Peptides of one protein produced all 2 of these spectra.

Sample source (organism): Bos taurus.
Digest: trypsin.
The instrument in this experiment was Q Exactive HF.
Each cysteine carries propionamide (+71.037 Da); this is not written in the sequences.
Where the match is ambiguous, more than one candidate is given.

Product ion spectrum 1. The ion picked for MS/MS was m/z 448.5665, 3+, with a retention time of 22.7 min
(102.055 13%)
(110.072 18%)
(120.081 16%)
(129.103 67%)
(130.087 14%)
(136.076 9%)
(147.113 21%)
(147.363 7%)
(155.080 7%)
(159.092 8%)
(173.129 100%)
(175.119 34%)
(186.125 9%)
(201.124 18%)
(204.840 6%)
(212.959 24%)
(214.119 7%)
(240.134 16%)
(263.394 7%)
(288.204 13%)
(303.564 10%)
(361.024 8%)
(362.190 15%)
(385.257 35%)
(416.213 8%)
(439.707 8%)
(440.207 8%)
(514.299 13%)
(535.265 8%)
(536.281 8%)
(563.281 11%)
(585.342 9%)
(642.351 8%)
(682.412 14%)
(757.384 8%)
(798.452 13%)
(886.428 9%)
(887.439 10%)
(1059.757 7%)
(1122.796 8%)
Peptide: SLEKEDQEPLR 0.99
What each peak is: y_1 (175.119) | y_2 (288.204) | y_3 (385.257) | y_4 (514.299) | y_5 (642.351) | y_6 (757.384) | y_7 (886.428) | b_2 (201.124) | y_9-H2O++ (563.281) | a_2 (173.129) | immonium E (102.055)

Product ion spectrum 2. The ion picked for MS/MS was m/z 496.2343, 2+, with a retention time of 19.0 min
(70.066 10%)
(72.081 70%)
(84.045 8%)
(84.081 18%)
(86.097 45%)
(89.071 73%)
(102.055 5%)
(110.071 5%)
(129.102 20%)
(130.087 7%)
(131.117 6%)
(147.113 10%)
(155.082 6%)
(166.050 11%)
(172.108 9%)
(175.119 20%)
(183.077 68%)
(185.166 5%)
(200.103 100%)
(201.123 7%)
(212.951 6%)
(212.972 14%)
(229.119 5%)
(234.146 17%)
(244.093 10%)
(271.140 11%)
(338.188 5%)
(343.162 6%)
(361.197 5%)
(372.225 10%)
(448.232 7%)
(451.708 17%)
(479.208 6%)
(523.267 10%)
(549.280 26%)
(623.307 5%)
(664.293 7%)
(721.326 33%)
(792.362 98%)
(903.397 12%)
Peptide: AQAGDTSWR 0.99
What each peak is: y_1 (175.119) | y_2 (361.197) | y_3 (448.232) | y_4 (549.280) | y_6 (721.326) | y_7 (792.362) | b_2 (200.103) | b_3 (271.140) | y_8-NH3 (903.397) | y_8-H2O++ (451.708) | b_2-NH3 (183.077) | a_2 (172.108) | internal AGD (244.093) | immonium Q-NH3 (84.045)

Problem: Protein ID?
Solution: Nestin (NES, A0AAA9SDR8).